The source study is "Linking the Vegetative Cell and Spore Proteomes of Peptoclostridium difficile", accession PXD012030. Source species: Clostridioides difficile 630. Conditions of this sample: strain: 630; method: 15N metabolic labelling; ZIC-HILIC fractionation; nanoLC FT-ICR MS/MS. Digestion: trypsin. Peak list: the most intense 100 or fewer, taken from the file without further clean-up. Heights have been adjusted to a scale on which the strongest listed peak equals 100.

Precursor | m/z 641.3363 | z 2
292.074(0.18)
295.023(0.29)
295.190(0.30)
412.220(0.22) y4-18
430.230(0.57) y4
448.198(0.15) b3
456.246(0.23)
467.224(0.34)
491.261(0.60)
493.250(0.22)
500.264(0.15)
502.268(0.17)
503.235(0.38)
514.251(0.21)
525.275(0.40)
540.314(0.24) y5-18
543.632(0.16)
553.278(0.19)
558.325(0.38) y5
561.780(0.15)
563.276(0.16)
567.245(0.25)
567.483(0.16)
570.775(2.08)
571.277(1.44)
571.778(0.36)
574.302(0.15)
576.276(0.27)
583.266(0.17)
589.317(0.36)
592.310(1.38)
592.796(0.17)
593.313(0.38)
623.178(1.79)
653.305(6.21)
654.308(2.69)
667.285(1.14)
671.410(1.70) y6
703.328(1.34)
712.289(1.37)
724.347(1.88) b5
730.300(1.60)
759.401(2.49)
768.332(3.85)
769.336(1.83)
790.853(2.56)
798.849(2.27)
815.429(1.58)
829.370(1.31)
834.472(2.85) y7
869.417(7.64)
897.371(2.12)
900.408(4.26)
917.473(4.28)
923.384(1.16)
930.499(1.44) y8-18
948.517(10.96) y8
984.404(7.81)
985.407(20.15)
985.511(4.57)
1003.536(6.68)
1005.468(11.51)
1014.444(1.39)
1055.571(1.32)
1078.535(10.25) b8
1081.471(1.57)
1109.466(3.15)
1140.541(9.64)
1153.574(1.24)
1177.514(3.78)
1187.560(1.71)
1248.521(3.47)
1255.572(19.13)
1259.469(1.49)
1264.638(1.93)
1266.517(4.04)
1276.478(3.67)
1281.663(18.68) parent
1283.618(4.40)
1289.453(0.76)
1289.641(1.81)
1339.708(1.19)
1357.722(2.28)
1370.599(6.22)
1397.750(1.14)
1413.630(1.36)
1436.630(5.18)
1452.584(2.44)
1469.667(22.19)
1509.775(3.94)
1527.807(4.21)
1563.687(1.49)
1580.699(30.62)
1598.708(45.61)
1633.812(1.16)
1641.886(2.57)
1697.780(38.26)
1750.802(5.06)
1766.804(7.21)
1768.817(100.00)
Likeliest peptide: WFNYLKPEGK - strong
Calculated monoisotopic mass: 1280.6554 Da; Precursor mass error: +2.1 ppm; Intensity explained: 10%; Protein's organism: Clostridioides difficile; Order not shown by the fragments: W1-F2, P7-E8, G9-K10